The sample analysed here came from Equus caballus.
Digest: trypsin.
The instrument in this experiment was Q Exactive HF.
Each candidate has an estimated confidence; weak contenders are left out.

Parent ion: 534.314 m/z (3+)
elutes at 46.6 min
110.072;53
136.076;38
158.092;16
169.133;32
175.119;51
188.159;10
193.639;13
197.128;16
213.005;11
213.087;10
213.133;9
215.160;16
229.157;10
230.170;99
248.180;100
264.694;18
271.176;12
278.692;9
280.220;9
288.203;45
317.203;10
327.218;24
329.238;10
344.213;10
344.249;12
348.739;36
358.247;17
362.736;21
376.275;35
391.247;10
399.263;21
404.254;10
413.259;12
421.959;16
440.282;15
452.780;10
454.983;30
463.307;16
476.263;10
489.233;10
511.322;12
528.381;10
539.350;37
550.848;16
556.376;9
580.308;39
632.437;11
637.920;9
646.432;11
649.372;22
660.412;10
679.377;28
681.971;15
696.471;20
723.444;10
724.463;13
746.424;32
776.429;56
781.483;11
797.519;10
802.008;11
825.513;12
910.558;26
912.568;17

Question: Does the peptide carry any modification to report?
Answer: Yes, it has a TMT 6/10/11-plex tag on the N-terminus.

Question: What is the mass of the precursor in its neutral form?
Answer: 1599.920 Da, found by subtracting 1.00728 from the m/z and multiplying the difference by 3.

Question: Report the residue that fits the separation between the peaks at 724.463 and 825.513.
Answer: The spacing of 101.050 matches threonine (T), whose residue mass is 101.048.

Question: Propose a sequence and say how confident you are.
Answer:
1) (+229.16)-RAVPATPVYELR	99%

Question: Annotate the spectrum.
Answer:
y1: 175.119
y2: 288.203
y4: 580.308
y5: 679.377
y6: 776.429
b1²⁺: 193.639
b2²⁺: 229.157
b3: 556.376
b3²⁺: 278.692
b4²⁺: 327.218
b5: 724.463
b5²⁺: 362.736
b6: 825.513
b6²⁺: 413.259
b8²⁺: 511.322
y1-NH3: 158.092
y2-NH3: 271.176
b2-NH3: 440.282
b3-NH3: 539.350
b6-H2O²⁺: 404.254
b7-H2O²⁺: 452.780
a3: 528.381
a5: 696.471
a6: 797.519
internal PVYE: 489.233
Imm-Y: 136.076
whole tag: 230.170

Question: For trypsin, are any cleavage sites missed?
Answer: Yes, 1: after R1.

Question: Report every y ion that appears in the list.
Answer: y1, y2, y4, y5 and y6.

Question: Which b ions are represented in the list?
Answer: b1, b2, b3, b4, b5, b6 and b8.